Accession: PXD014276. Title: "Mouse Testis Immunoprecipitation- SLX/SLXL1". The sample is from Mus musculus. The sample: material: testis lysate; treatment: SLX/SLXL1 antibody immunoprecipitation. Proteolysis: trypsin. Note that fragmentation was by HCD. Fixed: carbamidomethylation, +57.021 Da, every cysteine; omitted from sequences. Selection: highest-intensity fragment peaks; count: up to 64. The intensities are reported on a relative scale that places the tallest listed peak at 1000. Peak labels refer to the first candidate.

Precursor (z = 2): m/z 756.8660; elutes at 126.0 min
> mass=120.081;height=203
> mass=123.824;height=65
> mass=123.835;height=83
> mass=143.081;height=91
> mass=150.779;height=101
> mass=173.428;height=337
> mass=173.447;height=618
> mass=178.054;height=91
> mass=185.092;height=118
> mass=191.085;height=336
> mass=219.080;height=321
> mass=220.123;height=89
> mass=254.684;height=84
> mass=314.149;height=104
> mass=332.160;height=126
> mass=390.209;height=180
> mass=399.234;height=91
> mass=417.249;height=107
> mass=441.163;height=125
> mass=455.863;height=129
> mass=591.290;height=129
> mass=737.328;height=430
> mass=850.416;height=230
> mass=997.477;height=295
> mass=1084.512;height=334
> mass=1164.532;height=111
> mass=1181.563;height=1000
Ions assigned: 390.209 is y3 +QSR; 737.328 is y6 +TMD; 850.416 is y7 +I; 997.477 is y8 +F; 1084.512 is y9 +S; 1181.563 is y10 +P; 591.290 is y10^2; 219.080 is b2 +SM; 332.160 is b3 +I; 1164.532 is y10-NH3; 314.149 is b3-H2O; 191.085 is a2; 185.092 is PS internal; 120.081 is Imm-F
Sequences that fit:
1. SMIPSFITMDQSR (99%)
PTMs: none
Elemental formula: C64H105N17O21S2
Mass error: +4.1 ppm
Intensity explained: 66%
Bond coverage: 7 of 12
Residues the ladder does not order: S1-M2, T8-D10, Q11-R13